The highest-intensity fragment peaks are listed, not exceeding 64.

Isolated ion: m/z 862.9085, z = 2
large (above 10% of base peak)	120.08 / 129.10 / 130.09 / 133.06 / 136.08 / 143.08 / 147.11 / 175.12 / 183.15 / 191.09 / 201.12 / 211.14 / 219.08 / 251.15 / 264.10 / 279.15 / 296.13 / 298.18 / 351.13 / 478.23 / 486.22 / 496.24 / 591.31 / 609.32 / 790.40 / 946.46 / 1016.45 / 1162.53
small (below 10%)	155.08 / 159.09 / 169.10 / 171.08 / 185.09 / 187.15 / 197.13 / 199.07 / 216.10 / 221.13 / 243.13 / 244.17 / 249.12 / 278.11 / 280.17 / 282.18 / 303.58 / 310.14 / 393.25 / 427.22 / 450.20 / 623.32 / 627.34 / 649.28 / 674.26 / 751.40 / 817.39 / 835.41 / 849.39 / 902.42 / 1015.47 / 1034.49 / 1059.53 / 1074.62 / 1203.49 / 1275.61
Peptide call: ESPLSLYNEELVSMN, probability 99%
Modifications: none
Theoretical neutral mass: 1723.7975 Da
Mass error: +2.9 ppm
Intensity explained: 38%
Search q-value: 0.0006
Protein match: Argininosuccinate synthase (ASS1, P14568)
Neutral mass: 1723.802 Da
Peak labels: 133.06 y1 | 136.08 imm. Y | 199.07 b2-H2O | 264.10 y2 | 280.17 internal SPL-H2O | 296.13 b3-H2O | 298.18 internal SPL | 351.13 y3 | 427.22 b4 | 450.20 y4 | 478.23 internal SLYN | 486.22 internal NEEL | 496.24 b5-H2O | 609.32 b6-H2O | 627.34 b6 | 790.40 b7 | 1015.47 b9-H2O | 1016.45 b9-NH3 | 1162.53 b10 | 1275.61 b11

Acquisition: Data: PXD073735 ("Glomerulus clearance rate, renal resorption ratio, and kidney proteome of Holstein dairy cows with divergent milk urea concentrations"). The sample comes from Bos taurus. Experimental condition: strain: German Holstein; material: kidney cortex and medulla; medium: total mixed ration, 15% crude protein. The peptides come from proteins digested with trypsin. Note that the instrument was Q Exactive HF.